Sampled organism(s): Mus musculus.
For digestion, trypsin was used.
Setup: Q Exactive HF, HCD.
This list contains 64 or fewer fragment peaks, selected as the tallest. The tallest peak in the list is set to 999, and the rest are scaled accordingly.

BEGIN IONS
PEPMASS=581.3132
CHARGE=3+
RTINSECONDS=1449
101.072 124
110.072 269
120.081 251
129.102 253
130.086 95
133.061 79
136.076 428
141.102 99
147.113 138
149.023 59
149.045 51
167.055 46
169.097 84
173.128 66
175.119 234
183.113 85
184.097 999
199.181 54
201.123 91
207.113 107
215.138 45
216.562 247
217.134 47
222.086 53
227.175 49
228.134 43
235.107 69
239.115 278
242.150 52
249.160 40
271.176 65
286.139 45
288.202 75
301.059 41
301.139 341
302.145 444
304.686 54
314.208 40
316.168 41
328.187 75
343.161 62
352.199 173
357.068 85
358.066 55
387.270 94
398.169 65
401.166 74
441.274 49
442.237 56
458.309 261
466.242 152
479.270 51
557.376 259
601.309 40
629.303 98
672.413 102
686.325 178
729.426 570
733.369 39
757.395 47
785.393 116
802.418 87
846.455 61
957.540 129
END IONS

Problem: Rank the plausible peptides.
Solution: THINYGVK[Succinyl]GDVAVIR (confidence 99%)

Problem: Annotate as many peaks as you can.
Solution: 110.072 [imm(H)]; 136.076 [imm(Y)]; 175.119 [y1]; 228.134 [IN internal]; 239.115 [b2]; 271.176 [y2-NH3]; 286.139 [K[Succinyl]G internal]; 288.202 [y2]; 328.187 [VK[Succinyl] internal]; 343.161 [GDVA internal]; 352.199 [b3]; 387.270 [y3]; 401.166 [K[Succinyl]GD internal]; 458.309 [y4]; 466.242 [b4]; 479.270 [y8^2]; 557.376 [y5]; 601.309 [a5]; 629.303 [b5]; 672.413 [y6]; 686.325 [b6]; 729.426 [y7]; 757.395 [a7]; 785.393 [b7]; 957.540 [y8]

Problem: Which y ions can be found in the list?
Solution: y1, y2, y3, y4, y5, y6, y7 and y8.